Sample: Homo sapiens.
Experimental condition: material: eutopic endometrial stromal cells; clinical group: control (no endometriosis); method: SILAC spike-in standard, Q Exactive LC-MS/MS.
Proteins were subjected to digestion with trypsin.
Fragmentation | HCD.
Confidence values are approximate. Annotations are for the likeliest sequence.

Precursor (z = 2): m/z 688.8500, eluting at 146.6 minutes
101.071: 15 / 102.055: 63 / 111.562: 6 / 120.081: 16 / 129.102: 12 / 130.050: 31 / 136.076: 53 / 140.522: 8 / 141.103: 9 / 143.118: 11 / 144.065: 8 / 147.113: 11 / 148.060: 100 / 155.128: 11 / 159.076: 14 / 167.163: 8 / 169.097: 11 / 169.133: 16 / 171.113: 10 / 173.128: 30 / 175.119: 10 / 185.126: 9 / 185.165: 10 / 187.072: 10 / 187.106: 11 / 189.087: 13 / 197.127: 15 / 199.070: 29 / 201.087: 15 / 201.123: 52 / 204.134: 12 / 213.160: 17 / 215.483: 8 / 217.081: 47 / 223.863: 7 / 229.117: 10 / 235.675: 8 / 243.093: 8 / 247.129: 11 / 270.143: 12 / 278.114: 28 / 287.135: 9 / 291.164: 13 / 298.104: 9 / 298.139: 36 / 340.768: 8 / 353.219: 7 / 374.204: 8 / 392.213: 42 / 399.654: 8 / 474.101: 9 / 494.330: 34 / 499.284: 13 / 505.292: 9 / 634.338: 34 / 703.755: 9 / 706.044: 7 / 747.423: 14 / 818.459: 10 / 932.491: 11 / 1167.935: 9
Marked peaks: 147.113 = y1 +K | 204.134 = y2 +G | 291.164 = y3 +S | 392.213 = y4 +T | 505.292 = y5 +I | 634.338 = y6 +Q[Deamidated] | 747.423 = y7 +I | 818.459 = y8 +A | 217.081 = b2 +DT | 129.102 = y1-H2O | 187.106 = y2-NH3 | 374.204 = y4-H2O | 199.070 = b2-H2O | 298.139 = b3-H2O | 189.087 = a2 | 102.055 = imm E
Leading candidate: DTVENAIQ[Deamidated]ITSGK
Confidence: 0.99
Mods: deamidation on Q8; Elemental formula: C57H97N15O24; Precursor mass error: +1.7 ppm; Bond coverage: 9 of 12; Source protein: Prolyl endopeptidase FAP (FAP, Q12884); Protein positions: 382-394; Protein's organism: Homo sapiens; Measured neutral mass: 1375.685 Da; Stretches of unproven order: D1-T2, V3-N5